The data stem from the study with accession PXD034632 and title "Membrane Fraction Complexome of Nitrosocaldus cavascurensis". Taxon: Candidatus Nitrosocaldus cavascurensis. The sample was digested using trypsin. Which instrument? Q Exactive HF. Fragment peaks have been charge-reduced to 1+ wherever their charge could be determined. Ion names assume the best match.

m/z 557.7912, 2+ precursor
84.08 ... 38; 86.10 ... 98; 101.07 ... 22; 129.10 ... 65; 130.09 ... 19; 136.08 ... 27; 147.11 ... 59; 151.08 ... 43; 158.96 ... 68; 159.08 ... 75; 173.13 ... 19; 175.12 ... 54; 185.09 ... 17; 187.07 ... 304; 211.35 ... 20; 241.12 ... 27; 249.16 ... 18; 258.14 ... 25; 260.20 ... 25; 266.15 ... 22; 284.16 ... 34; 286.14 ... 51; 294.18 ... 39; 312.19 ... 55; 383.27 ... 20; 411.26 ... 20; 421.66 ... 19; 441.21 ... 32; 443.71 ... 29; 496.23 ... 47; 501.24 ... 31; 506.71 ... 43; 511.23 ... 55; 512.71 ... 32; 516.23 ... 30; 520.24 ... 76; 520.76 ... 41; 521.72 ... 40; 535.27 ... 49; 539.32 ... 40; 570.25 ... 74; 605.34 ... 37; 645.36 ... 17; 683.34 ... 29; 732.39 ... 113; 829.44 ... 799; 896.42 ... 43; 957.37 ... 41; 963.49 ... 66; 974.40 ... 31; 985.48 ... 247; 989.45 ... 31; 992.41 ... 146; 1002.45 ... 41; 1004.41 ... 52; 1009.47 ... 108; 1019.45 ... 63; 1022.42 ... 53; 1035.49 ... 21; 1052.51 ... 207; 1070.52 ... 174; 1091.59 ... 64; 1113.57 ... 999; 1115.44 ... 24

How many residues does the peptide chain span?
Length: 10 residues.

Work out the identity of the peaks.
84.08 K-17 immonium
86.10 L/I immonium
101.07 Q immonium
129.10 y1-18
130.09 y1-17
147.11 y1
159.08 a2
187.07 b2
258.14 a3
260.20 y2
266.15 int(VPS-18)
284.16 int(VPS)
286.14 b3
441.21 int(PSQQ)
570.25 int(PSQQE)
645.36 y5
683.34 int(PSQQEL)
732.39 y6
829.44 y7

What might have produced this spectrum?
DAVPSQQELK (confident, 99%)

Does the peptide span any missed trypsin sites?
No.

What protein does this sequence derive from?
DNA primase DnaG (dnaG, A0A2K5AR87), residues 264 to 273.

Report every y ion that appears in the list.
y1, y2, y5, y6 and y7.

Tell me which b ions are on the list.
b2 and b3.